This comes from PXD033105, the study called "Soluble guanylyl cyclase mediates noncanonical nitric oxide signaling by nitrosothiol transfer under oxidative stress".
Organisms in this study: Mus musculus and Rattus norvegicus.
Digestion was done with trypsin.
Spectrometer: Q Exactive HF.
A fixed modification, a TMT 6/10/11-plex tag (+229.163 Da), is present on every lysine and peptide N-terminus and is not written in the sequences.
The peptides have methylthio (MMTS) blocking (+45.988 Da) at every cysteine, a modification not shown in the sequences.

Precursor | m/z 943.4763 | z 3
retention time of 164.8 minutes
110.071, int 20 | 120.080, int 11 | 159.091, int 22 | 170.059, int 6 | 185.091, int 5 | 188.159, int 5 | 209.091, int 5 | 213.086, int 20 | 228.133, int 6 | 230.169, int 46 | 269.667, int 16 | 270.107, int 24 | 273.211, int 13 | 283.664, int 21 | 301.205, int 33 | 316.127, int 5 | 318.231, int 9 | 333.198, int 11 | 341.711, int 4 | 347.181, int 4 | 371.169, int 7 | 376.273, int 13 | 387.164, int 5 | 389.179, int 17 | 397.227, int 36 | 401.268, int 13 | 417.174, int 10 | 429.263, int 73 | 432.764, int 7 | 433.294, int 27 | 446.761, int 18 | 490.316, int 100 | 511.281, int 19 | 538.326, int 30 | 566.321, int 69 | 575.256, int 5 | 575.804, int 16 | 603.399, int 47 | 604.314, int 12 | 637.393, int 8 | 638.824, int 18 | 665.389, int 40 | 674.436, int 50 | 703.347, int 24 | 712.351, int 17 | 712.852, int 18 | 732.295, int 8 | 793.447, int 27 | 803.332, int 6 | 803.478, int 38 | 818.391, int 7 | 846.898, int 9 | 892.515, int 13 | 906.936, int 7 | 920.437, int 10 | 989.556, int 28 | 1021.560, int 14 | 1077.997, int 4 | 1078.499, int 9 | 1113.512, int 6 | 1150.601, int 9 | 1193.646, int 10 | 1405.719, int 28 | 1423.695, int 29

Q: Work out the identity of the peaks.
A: 110.071 [imm H], 120.080 [imm F], 159.091 [imm W], 185.091 [internal PD-CO], 213.086 [internal PD], 228.133 [internal VQ], 230.169 [whole tag], 270.107 [internal PDG], 273.211 [a1], 283.664 [b3++], 301.205 [b1], 316.127 [internal WE], 333.198 [b4++], 376.273 [y1], 387.164 [internal WEA], 397.227 [b5++], 401.268 [a2], 417.174 [internal PDGF], 429.263 [b2], 433.294 [y2], 446.761 [b6++], 490.316 [y3], 511.281 [b7++], 538.326 [a3], 566.321 [b3], 575.804 [b8++], 603.399 [y4], 604.314 [b9++], 637.393 [a4], 638.824 [b10-H2O++], 665.389 [b4], 674.436 [y5], 703.347 [b11-H2O++], 712.351 [b11++], 712.852 [b11++ iso1], 732.295 [internal PDGFWE], 793.447 [b5], 803.478 [y6], 818.391 [b13++], 846.898 [b14++], 892.515 [b6], 920.437 [b15++], 989.556 [y7], 1021.560 [b7], 1077.997 [b17++], 1078.499 [b17++ iso1], 1113.512 [b18++], 1150.601 [b8], 1193.646 [y9], 1405.719 [y11], 1423.695 [b11]

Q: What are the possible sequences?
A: AQHVQVEEGSEPDGFWEALGGK
ID confidence: 99%
Alternative assignments: none found

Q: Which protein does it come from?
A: Gelsolin (Gsn, Q68FP1, Rattus norvegicus), residues 625 to 646.

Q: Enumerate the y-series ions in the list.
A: y1, y2, y3, y4, y5, y6, y7, y9 and y11.

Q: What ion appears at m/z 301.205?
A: Assignment for m/z 301.205: b1, i.e. the first residue (A), charge 1+.